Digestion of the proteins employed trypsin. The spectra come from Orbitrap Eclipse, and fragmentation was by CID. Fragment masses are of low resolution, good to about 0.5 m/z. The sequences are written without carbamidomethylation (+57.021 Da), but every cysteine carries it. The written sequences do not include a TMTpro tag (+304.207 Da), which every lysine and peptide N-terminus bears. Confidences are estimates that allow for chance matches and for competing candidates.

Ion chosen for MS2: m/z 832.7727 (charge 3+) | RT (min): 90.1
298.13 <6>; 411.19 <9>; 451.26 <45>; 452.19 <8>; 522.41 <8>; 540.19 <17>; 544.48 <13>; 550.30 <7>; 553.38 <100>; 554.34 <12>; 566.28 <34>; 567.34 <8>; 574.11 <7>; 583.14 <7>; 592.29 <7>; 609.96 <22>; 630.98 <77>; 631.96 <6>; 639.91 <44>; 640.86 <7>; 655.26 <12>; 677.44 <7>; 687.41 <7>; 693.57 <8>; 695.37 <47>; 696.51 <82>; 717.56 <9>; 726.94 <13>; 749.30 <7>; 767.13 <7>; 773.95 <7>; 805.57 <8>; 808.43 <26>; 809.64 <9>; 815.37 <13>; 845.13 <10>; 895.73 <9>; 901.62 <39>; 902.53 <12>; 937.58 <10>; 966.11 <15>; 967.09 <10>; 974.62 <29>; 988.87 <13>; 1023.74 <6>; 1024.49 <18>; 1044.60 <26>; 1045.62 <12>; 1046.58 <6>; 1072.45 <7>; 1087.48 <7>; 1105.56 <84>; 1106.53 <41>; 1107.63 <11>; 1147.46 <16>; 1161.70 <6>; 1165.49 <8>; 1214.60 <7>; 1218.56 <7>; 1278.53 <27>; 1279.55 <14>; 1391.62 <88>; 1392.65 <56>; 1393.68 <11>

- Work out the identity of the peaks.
  451.26 [y1 +K], 566.28 [y2 +D], 695.37 [y3 +E], 808.43 [y4 +I], 937.58 [y5 +E], 1105.56 [y7 +PA], 553.38 [y7^2], 1218.56 [y8 +L], 609.96 [y8^2], 1165.49 [b7], 1278.53 [b8 +L], 639.91 [b8^2], 1391.62 [b9 +L], 696.51 [b9^2], 845.13 [b12^2 +PAE], 901.62 [b13^2 +I], 966.11 [b14^2 +E], 1023.74 [b15^2 +D], 677.44 [y3-H2O], 1087.48 [y7-H2O], 1147.46 [b7-H2O], 630.98 [b8-H2O^2], 687.41 [b9-H2O^2], 452.19 [y1+i], 567.34 [y2+i], 1106.53 [y7+i], 1279.55 [b8+i], 1392.65 [b9+i]

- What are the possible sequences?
  WLEDDDSLLPAEIEDK
Confidence in the match: very high, 99%

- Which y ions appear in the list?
  y1, y2, y3, y4, y5, y7 and y8.